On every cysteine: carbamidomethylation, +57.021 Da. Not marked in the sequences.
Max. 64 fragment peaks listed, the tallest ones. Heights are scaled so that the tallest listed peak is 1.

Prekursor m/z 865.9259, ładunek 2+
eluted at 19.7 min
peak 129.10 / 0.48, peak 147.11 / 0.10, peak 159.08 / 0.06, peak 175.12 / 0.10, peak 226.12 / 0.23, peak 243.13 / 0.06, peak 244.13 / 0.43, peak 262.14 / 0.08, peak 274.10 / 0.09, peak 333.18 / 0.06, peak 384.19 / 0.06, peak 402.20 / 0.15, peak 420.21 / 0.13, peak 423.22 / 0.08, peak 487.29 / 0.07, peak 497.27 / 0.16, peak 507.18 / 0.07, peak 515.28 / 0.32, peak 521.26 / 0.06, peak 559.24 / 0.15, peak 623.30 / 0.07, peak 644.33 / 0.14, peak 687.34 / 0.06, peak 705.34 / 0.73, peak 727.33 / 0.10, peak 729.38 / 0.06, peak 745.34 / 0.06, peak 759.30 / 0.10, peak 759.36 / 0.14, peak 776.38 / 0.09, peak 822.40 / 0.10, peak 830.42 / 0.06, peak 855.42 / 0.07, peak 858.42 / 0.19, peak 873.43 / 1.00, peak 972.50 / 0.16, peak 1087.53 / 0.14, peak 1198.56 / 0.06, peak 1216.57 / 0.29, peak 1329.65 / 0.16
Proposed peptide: SADKIEDVPAPSTSADK - 99%
Modified residues: none | Chemical formula: C72H119N19O30 | Theoretical neutral mass: 1729.8370 Da | Precursor mass error: +0.1 ppm | Matched intensity: 88% | Backbone bonds with an ion: 15 of 16 | From protein: Nuclear autoantigenic sperm protein (NASP, P49321) | Organism: Homo sapiens | Measured neutral mass: 1729.837 Da | Residues whose order the peaks leave open: P11-S12
Peak annotations:
m/z 129.10: y(1)-H2O
m/z 147.11: y(1)
m/z 159.08: b(2)
m/z 243.13: int(IE)
m/z 244.13: y(2)-H2O
m/z 262.14: y(2)
m/z 274.10: b(3)
m/z 333.18: y(3)
m/z 384.19: b(4)-H2O
m/z 402.20: b(4)
m/z 420.21: y(4)
m/z 487.29: a(5)
m/z 497.27: b(5)-H2O
m/z 515.28: b(5)
m/z 521.26: y(5)
m/z 559.24: int(PSTSAD)
m/z 644.33: b(6)
m/z 687.34: y(7)-H2O
m/z 705.34: y(7)
m/z 729.38: y(14)^2
m/z 759.36: b(7)
m/z 776.38: y(8)
m/z 822.40: y(16)^2
m/z 830.42: a(8)
m/z 855.42: y(9)-H2O
m/z 858.42: b(8)
m/z 873.43: y(9)
m/z 972.50: y(10)
m/z 1087.53: y(11)
m/z 1198.56: y(12)-H2O
m/z 1216.57: y(12)
m/z 1329.65: y(13)

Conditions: organism=Homo sapiens. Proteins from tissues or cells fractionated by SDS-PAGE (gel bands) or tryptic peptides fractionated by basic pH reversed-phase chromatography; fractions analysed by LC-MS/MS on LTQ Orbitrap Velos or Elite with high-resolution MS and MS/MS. Sample conditions: clinical group: histologically normal; time: adult; material: monocytes; extract: basic reversed-phase peptide fractionation; method: basic reversed-phase fractionation, LTQ Orbitrap Elite; fraction: 11. MS2 fragmentation method: HCD.